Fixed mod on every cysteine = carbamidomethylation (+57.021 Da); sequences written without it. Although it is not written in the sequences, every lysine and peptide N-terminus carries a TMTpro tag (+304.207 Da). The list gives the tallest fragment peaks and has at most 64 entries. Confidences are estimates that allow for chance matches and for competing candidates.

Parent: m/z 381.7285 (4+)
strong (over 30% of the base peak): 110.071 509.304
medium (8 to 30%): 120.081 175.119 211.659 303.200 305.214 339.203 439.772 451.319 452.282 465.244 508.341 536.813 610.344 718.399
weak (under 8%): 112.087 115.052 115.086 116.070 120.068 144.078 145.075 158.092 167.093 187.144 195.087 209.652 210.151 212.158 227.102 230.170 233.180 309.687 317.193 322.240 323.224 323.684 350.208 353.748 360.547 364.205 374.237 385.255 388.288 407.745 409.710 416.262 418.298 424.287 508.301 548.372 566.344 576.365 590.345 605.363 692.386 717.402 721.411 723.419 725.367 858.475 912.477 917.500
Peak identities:
175.12 y_1
353.75 y_3²⁺
439.77 y_5²⁺
508.30 y_6²⁺
339.20 y_6³⁺
536.81 y_7²⁺
452.28 b_1
509.30 b_2
323.68 b_3²⁺
409.71 b_5²⁺
158.09 y_1-NH3
424.29 a_1
167.09 int(GH-CO)
195.09 int(GH)
110.07 imm. H
112.09 imm. R-NH3
120.08 imm. F
305.21 cleaved tag
Proposed peptide: FGHGDKVR, probability 0.95
Mods: only the fixed ones; Mass error: -1.1 ppm; Share of listed intensity explained: 56%; Cleavages seen: 5 of 7; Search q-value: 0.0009; From protein: Complement C2 (C2, P06681); Protein's organism: Homo sapiens; Neutral mass: 1522.885 Da; Order not fixed by the main ion series: G4-D5, K6-V7

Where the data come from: Derived from Homo sapiens. Digest: trypsin. Setup: Orbitrap Exploris 480, HCD.